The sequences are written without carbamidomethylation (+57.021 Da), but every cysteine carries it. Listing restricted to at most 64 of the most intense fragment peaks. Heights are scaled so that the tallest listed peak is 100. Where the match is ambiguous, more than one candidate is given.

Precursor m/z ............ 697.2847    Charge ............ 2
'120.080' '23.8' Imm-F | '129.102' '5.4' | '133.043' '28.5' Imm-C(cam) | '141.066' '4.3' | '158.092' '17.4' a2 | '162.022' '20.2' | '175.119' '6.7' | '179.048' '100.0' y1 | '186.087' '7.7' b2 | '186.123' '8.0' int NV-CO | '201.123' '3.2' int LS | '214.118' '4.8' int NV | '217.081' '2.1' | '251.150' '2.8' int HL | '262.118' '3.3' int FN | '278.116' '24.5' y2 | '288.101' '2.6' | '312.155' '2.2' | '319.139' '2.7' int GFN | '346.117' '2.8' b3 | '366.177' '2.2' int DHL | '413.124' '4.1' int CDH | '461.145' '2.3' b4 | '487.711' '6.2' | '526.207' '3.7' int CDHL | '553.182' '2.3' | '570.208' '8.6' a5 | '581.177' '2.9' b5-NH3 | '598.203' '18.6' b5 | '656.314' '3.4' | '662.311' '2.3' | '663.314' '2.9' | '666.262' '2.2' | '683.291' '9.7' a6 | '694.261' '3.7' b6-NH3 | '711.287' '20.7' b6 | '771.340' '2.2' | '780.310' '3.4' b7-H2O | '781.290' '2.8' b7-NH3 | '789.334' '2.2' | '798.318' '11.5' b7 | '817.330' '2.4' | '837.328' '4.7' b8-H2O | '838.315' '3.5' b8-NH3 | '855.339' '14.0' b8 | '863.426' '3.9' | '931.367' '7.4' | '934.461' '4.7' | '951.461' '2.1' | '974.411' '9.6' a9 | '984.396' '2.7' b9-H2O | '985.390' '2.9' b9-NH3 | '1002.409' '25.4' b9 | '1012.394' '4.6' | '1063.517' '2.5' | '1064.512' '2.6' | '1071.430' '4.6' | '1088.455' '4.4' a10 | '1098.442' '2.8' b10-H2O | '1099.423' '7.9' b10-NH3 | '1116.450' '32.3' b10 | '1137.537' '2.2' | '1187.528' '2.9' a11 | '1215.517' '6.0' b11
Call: NACDHLSGFNVC [confident]
Mods: only the fixed ones; Precursor mass error: -0.2 ppm; Bond coverage: 10 of 11; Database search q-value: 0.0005; Neutral mass: 1392.555 Da; Residues the ladder does not order: N1-A2

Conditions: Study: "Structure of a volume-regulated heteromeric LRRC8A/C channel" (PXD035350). The study's record names Homo sapiens and Mus musculus. The enzyme used for digestion was trypsin. Tandem mass spectra were obtained on Orbitrap Exploris 480.